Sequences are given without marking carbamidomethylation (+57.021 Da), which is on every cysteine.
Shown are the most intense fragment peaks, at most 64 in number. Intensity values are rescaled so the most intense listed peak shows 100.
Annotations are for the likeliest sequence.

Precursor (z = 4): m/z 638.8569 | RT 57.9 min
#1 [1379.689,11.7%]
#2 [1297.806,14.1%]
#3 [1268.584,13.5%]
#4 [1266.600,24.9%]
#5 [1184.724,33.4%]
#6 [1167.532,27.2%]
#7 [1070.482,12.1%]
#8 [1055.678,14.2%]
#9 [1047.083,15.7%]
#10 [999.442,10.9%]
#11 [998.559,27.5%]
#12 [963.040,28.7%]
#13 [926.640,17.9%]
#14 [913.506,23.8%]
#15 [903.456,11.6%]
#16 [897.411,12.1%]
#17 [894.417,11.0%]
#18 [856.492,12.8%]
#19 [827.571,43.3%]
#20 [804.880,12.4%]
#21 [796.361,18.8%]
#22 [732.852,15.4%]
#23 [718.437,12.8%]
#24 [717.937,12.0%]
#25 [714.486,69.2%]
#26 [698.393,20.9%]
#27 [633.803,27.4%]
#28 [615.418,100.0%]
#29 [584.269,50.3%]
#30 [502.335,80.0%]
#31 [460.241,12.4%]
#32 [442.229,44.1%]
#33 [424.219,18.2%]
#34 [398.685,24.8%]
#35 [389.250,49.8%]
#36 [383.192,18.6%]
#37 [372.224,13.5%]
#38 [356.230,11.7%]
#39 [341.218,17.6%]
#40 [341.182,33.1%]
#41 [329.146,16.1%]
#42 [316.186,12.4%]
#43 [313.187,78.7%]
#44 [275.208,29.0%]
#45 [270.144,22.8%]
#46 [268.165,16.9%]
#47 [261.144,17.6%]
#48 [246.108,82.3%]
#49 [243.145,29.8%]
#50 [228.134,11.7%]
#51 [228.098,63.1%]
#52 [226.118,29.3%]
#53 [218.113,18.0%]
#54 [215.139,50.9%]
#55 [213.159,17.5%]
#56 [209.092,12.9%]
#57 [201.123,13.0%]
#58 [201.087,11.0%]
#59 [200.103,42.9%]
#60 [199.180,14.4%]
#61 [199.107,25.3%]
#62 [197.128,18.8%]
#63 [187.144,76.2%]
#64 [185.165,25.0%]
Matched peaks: 275.208 = y2 | 389.250 = y3 | 502.335 = y4 | 615.418 = y5 | 714.486 = y6 | 827.571 = y7 | 926.640 = y8 | 1055.678 = y9 | 1184.724 = y10 | 1297.806 = y11 | 717.937 = y12^2 | 913.506 = y15^2 | 963.040 = y16^2 | 998.559 = y17^2 | 1047.083 = y18^2 | 698.393 = y18^3 | 246.108 = b3 | 460.241 = b5 | 372.224 = y3-17 | 228.098 = b3-18 | 341.182 = b4-18 | 442.229 = b5-18 | 804.880 = b15-18^2 | 218.113 = a3 | 185.165 = int VL-28 | 187.144 = int TI-28 | 197.128 = int TI-18 | 199.107 = int TP | 213.159 = int VL | 215.139 = int TI | 228.134 = int LN | 243.145 = int NK | 268.165 = int PAV | 270.144 = int TPA | 316.186 = int TIT | 341.218 = int ILN | 356.230 = int LNK | 383.192 = int PAVD | 718.437 = y12^2 iso1
Rank 1: SGTITPAVDFEHIEEVLVILNKK
Conf.: confident, 99%
Precursor mass error: +3.4 ppm; Intensity explained: 69%; Cleavages seen: 16 of 22; Residues whose order the peaks leave open: S1-T3, I4-T5, D9-E11

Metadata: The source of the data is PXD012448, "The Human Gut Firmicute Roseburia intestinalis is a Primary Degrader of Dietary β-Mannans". This one is from Roseburia intestinalis L1-82. Recorded for this sample: strain: L1-82; genome: PRJNA30005; medium: YCFA with 0.5% glucose; time: mid-exponential phase. Protein digestion was performed with trypsin. Which instrument and fragmentation? Q Exactive and HCD.